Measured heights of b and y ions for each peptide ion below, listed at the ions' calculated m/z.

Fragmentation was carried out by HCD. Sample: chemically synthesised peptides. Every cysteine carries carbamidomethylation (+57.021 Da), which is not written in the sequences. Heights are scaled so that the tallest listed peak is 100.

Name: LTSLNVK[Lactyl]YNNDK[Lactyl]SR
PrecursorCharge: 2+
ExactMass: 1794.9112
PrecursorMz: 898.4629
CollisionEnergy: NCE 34
moz: [175.119, 215.139, 262.151, 302.171, 462.267, 529.298, 577.294, 628.366, 691.337, 691.339, 805.380, 968.443, 1168.559, 1267.628, 1381.671, 1494.755, 1581.787]
int: [12, 9, 7, 6, 17, 3, 10, 4, 10, 10, 33, 79, 100, 43, 44, 4, 9]
ion: ["y1", "b2", "y2", "b3", "y3", "b5", "y4", "b6", "y5", "y10(2+)", "y6", "y7", "y8", "y9", "y10", "y11", "y12"]

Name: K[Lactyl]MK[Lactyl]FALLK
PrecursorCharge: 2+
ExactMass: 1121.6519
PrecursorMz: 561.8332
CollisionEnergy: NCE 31
moz: [147.113, 260.197, 296.197, 332.164, 373.281, 396.255, 444.318, 461.775, 532.280, 591.386, 679.348, 750.385, 791.503, 863.470, 922.543]
int: [100, 52, 1, 39, 21, 5, 23, 2, 62, 40, 16, 23, 64, 16, 49]
ion: ["y1", "y2", "y5(2+)", "b2", "y3", "y6(2+)", "y4", "y7(2+)", "b3", "y5", "b4", "b5", "y6", "b6", "y7"]

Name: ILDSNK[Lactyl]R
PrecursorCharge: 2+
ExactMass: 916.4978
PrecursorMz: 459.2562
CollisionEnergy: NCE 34
moz: [175.119, 227.175, 342.202, 375.235, 489.278, 576.310, 691.337, 804.421]
int: [19, 7, 1, 3, 3, 41, 100, 44]
ion: ["y1", "b2", "b3", "y2", "y3", "y4", "y5", "y6"]

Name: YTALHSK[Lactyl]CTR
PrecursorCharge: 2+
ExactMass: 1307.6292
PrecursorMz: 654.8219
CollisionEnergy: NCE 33
moz: [175.119, 265.118, 336.155, 449.239, 586.298]
int: [36, 68, 100, 27, 36]
ion: ["y1", "b2", "b3", "b4", "b5"]

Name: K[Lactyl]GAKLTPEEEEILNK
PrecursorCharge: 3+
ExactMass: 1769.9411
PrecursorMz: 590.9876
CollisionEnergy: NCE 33
moz: [147.113, 229.142, 244.166, 258.145, 261.156, 285.684, 329.182, 336.208, 374.240, 384.734, 449.256, 457.277, 487.324, 513.777, 550.777, 570.361, 601.301, 616.366, 671.409, 745.409, 874.452, 897.504, 1003.494, 1026.547, 1100.547, 1155.589, 1284.632]
int: [22, 10, 3, 7, 52, 3, 23, 32, 43, 3, 2, 49, 26, 3, 53, 57, 6, 25, 100, 37, 47, 25, 27, 10, 47, 7, 12]
ion: ["y1", "b4(2+)", "y4(2+)", "b2", "y2", "b5(2+)", "b3", "b6(2+)", "y3", "b7(2+)", "b8(2+)", "b4", "y4", "b9(2+)", "y9(2+)", "b5", "y10(2+)", "y5", "b6", "y6", "y7", "b8", "y8", "b9", "y9", "b10", "b11"]

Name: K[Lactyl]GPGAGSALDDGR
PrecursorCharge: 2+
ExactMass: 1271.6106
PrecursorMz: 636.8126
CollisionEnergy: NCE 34
moz: [175.119, 232.140, 258.145, 347.167, 355.198, 412.219, 431.207, 459.717, 462.194, 483.256, 508.244, 536.755, 540.278, 575.278, 627.310, 646.315, 698.347, 733.348, 790.369, 861.406, 918.428, 1015.480, 1041.485, 1072.502, 1098.506]
int: [24, 53, 26, 29, 7, 7, 1, 1, 13, 13, 100, 12, 2, 16, 2, 21, 1, 23, 97, 45, 63, 71, 2, 55, 1]
ion: ["y1", "y2", "b2", "y3", "b3", "b4", "y9(2+)", "y10(2+)", "y4", "b5", "y11(2+)", "y12(2+)", "b6", "y5", "b7", "y6", "b8", "y7", "y8", "y9", "y10", "y11", "b11", "y12", "b12"]

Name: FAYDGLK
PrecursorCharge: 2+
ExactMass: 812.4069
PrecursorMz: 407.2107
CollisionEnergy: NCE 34
moz: [147.113, 219.113, 260.197, 317.218, 432.245, 595.309, 666.346]
int: [74, 26, 24, 100, 48, 81, 77]
ion: ["y1", "b2", "y2", "y3", "y4", "y5", "y6"]

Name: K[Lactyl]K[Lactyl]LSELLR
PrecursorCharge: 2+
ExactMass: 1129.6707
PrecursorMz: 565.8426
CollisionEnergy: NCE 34
moz: [175.119, 288.203, 401.239, 401.287, 514.324, 530.330, 617.362, 730.446, 930.562]
int: [22, 6, 20, 7, 8, 6, 40, 100, 35]
ion: ["y1", "y2", "b2", "y3", "b3", "y4", "y5", "y6", "y7"]